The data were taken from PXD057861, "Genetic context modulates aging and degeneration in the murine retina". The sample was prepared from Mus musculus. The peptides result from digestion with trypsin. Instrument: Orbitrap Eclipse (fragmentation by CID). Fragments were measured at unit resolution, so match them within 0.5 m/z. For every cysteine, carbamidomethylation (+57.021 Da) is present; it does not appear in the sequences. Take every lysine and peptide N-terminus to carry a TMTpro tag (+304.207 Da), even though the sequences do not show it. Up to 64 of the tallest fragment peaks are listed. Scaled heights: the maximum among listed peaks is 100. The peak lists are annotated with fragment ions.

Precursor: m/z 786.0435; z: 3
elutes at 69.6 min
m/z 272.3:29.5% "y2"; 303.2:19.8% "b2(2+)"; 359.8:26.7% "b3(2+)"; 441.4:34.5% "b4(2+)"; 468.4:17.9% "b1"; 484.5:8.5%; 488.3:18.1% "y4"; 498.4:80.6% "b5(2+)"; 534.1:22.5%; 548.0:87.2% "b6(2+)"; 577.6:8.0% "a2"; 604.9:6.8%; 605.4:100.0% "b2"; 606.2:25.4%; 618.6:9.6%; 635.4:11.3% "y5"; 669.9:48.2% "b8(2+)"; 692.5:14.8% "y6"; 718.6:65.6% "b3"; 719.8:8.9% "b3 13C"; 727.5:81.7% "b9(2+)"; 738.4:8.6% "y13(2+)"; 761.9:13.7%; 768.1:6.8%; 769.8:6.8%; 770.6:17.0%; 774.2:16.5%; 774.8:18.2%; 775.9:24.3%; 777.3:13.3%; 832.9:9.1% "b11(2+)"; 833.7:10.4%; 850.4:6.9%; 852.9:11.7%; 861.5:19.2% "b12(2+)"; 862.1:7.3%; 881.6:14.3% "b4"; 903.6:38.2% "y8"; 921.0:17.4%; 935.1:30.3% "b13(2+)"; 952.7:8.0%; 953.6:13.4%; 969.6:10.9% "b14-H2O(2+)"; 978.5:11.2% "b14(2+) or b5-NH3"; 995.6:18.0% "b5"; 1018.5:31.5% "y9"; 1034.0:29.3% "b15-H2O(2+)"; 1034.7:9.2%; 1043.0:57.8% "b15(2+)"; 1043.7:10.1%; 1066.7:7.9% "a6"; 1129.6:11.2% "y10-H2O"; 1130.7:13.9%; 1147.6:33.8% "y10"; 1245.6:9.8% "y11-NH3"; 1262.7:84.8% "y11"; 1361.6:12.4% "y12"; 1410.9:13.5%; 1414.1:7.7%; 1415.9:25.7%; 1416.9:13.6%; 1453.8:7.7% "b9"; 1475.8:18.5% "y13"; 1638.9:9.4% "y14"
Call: YHIYNVDEDNPGFSEPR (almost certain)
Elemental formula: C99[13C]7H151N25[15N]2O34
Monoisotopic mass: 2355.1092 Da
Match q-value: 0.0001
Source protein: Rhodopsin kinase GRK1 (Grk1, Q9WVL4)
Location: 277-293
Organism: Mus musculus
Measured neutral mass: 2355.109 Da